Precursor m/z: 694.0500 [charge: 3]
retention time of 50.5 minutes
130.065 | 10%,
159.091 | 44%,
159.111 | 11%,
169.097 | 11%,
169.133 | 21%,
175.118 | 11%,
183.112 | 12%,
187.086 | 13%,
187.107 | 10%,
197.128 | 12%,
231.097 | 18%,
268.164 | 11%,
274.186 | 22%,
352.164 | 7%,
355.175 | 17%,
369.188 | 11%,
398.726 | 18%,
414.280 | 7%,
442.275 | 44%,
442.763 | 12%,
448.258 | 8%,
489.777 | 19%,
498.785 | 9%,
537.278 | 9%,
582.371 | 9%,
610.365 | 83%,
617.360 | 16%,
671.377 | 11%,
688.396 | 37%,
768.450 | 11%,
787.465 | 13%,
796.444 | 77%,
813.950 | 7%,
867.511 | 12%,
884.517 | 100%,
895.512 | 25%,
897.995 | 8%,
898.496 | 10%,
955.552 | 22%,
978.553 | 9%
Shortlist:
1. RSVVPAWVTEAPVATLEVR, 90%
Modified residues: none | Formula: C94H154N26O27 | Matched intensity: 89% | Backbone bonds with an ion: 12 of 18 | Measured neutral mass: 2079.128 Da | Residues whose order the peaks leave open: R1-V4, P5-A6, T15-E17
Fragment matches:
m/z 884.52: y8
m/z 610.37: b6
m/z 796.44: b7
m/z 159.09: W immonium
m/z 442.28: b4
m/z 688.40: y6
m/z 895.51: b8
m/z 274.19: y2
m/z 955.55: y9
m/z 169.13: int(VP-CO)
m/z 489.78: b9-H2O^2
m/z 398.73: b7^2
m/z 231.10: int(TE)
m/z 355.18: int(PAW)
m/z 617.36: y5
m/z 787.47: y7
m/z 197.13: int(VP)
m/z 442.76: y8^2
m/z 867.51: a8
m/z 159.11: int(SV-CO)
m/z 768.45: a7
m/z 169.10: int(PA)
m/z 175.12: y1
m/z 268.16: int(VPA)
m/z 671.38: y6-NH3
m/z 187.11: int(SV)
m/z 498.79: b9^2
m/z 582.37: a6
m/z 978.55: b9-H2O
m/z 448.26: b8^2
m/z 414.28: a4

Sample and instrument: Sample: Homo sapiens. The peptide ions were fragmented by HCD.